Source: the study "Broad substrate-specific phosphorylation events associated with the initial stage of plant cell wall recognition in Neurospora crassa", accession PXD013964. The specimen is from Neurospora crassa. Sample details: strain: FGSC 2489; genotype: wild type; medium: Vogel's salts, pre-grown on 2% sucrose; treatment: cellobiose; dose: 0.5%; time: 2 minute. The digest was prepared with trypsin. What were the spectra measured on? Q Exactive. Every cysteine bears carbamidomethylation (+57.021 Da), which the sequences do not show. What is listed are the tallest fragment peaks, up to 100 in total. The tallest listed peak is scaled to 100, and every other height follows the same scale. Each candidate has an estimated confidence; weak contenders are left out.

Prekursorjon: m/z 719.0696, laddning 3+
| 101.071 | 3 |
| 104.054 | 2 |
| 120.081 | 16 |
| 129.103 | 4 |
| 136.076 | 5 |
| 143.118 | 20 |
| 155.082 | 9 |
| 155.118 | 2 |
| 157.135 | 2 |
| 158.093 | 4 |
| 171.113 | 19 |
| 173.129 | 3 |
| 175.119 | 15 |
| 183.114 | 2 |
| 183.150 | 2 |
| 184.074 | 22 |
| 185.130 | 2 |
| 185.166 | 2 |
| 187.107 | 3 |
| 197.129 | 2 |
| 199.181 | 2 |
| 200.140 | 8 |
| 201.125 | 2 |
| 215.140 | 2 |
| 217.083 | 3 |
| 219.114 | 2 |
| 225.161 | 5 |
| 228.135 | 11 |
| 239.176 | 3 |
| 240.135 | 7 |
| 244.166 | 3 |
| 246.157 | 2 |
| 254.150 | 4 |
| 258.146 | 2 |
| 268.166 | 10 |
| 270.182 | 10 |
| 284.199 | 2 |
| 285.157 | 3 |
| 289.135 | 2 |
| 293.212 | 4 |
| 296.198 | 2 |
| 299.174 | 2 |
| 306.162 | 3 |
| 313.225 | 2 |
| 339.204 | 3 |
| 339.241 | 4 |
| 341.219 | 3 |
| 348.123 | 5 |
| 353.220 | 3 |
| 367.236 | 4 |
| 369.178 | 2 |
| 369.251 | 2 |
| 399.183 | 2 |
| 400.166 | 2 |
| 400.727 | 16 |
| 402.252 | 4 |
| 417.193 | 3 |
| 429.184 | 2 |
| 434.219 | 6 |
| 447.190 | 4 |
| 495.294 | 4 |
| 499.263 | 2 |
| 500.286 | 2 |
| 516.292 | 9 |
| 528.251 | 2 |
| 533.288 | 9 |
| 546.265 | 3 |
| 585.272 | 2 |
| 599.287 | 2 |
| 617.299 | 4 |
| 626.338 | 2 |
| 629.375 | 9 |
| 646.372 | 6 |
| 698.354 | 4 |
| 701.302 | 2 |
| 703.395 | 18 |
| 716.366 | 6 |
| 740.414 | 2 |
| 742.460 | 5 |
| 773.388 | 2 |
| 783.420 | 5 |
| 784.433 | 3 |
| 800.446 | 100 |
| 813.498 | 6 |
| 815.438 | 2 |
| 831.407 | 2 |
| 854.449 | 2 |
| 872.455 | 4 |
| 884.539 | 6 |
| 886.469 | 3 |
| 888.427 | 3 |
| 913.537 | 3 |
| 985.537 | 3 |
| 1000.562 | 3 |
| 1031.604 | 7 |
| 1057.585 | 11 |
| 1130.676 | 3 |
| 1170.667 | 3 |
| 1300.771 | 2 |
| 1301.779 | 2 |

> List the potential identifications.
GLVSEMVVGLLGSIPGLVQMR (prob. 99%)

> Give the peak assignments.
y1 at 175.12, y2 at 306.16, y3 at 434.22, y4 at 533.29, y5 at 646.37, y6 at 703.40, y7 at 800.45, y7 2+ at 400.73, y8 at 913.54, y9 at 1000.56, y10 at 1057.59, y11 at 1170.67, b2 at 171.11, b3 at 270.18, b6 at 617.30, b7 at 716.37, b8 at 815.44, b9 at 872.46, b10 at 985.54, y1-NH3 at 158.09, y2-NH3 at 289.14, y3-NH3 at 417.19, y7-NH3 at 783.42, b4-H2O at 339.20, b6-H2O at 599.29, b7-H2O at 698.35, b9-H2O at 854.45, a2 at 143.12, internal PG at 155.08, internal SI-CO at 173.13, internal SI-H2O at 183.11, internal VS at 187.11, internal VQ-CO at 200.14, internal SI at 201.13, internal SE at 217.08, internal VQ at 228.14, internal LGS-H2O at 240.14, internal LGS at 258.15, internal IPG at 268.17, internal GLL at 284.20, internal LVQ at 341.22, internal SEM at 348.12, internal PGLV at 367.24, internal VVGL at 369.25, internal VSEM at 447.19, internal PGLVQ at 495.29, internal PGLVQM at 626.34, Imm-Q at 101.07, Imm-M at 104.05

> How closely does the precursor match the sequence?
Calc. m/z 719.0708, error -1.6 ppm.